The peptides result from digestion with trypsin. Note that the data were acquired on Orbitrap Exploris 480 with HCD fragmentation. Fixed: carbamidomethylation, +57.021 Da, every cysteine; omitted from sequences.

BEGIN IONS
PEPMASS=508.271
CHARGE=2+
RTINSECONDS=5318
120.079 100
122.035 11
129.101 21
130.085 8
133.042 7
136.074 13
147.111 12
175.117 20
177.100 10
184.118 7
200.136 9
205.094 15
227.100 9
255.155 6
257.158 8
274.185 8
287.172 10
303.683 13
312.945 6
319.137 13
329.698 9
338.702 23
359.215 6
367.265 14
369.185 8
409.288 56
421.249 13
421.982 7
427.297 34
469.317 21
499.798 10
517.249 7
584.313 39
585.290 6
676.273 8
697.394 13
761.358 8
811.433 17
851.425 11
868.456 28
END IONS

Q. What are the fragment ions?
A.
175.117  y1 +R
274.185  y2 +V
421.249  y3 +F
584.313  y4 +Y
697.394  y5 +I
811.433  y6 +N
868.456  y7 +G
205.094  b2 +FG
319.137  b3 +N
257.158  y2-NH3
851.425  y7-NH3
177.100  a2
120.079  imm F
136.074  imm Y

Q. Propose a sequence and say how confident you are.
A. FGNIYFVR (prob. 0.99)

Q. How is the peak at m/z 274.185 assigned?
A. You are looking at y2 at m/z 274.185, which corresponds to the last 2 residues (VR), charge 1+.